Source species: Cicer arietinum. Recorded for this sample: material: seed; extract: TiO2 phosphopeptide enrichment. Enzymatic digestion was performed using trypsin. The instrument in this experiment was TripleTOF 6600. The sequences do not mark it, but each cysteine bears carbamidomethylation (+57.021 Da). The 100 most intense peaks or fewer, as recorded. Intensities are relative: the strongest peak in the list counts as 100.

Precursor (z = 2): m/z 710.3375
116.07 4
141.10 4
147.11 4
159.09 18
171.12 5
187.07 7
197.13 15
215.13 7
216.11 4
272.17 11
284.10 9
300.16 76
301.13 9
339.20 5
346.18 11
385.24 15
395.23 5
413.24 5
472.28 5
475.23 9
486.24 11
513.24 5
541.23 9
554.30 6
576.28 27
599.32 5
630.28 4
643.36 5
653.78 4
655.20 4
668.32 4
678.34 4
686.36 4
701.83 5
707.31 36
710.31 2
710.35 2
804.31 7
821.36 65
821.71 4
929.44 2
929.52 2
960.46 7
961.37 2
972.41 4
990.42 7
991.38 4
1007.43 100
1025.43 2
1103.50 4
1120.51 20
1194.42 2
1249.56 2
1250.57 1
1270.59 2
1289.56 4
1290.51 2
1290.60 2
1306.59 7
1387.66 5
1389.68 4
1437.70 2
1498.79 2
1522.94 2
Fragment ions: 346.18 y3 +GNR, 475.23 y4 +E, 576.28 y5 +T, 707.31 y6 +M, 821.36 y7 +N, 1007.43 y8 +W, 1120.51 y9 +I, 1249.56 y10 +E, 1306.59 y11 +G, 300.16 b3 +LGE, 413.24 b4 +I, 599.32 b5 +W, 990.42 y8-NH3, 1103.50 y9-NH3, 1289.56 y11-NH3, 395.23 b4-H2O, 701.83 parent-NH3++, 187.07 GE internal, 301.13 WN internal, 486.24 GEIW internal, 159.09 Imm-W, 1250.57 y10 isotope
Candidate peptides:
- LGEIWNMTEGNR, 0.99
Modifications: none
Molecular formula: C60H94N18O20S
Calculated monoisotopic mass: 1418.6612 Da
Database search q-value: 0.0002
Source protein: Peroxygenase isoform X1 (LOC101510360, A0A1S2XXQ4)
Residues: 170-181